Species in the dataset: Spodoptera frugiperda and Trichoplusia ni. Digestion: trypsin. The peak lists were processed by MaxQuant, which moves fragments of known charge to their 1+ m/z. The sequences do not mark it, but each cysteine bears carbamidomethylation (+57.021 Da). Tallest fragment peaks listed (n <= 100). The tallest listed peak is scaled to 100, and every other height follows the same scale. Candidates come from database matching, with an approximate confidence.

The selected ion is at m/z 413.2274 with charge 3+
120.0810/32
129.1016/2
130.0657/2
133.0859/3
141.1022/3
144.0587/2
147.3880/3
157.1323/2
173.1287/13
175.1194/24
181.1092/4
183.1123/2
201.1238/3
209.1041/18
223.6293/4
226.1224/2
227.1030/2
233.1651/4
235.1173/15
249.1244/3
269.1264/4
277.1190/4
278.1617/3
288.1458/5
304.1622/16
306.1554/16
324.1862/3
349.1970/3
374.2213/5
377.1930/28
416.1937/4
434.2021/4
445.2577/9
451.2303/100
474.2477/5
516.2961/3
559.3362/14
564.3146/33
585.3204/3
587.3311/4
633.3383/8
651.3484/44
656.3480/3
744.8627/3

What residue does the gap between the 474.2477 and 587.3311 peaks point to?
Difference 113.0834, in line with leucine or isoleucine (L/I) (residue mass 113.0841).

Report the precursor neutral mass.
Computed: 1236.660 Da. Method: (m/z − 1.00728) × 3.

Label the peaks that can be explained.
y1+ +R (175.1194), y2+ +E (304.1622), y3+ +F (451.2303), y3++ (226.1224), y4+ +L (564.3146), y5+ +S (651.3484), b3+ +APH (306.1554), b4+ +A (377.1930), b5+ +P (474.2477), b6+ +L (587.3311), y3-NH3+ (434.2021), y5-H2O+ (633.3383), b3-H2O+ (288.1458), b7-H2O+ (656.3480), a2+ (141.1022), a3+ (278.1617), a4+ (349.1970), a6+ (559.3362), int LS-CO (173.1287), int HA-CO (181.1092), int LS-H2O (183.1123), int LS (201.1238), int HA (209.1041), int PH (235.1173), int FE-CO (249.1244), int FE (277.1190), int PHAPL (516.2961), imm F (120.0810)

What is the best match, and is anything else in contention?
APHAPLSLFER
Estimated probability: 99%

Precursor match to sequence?
The computed m/z is 413.2278; the error is therefore -0.9 ppm.

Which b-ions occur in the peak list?
b3, b4, b5 and b6.

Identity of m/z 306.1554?
m/z: 306.1554 | Ion: b3+ | Description: the first 3 residues (APH), charge 1+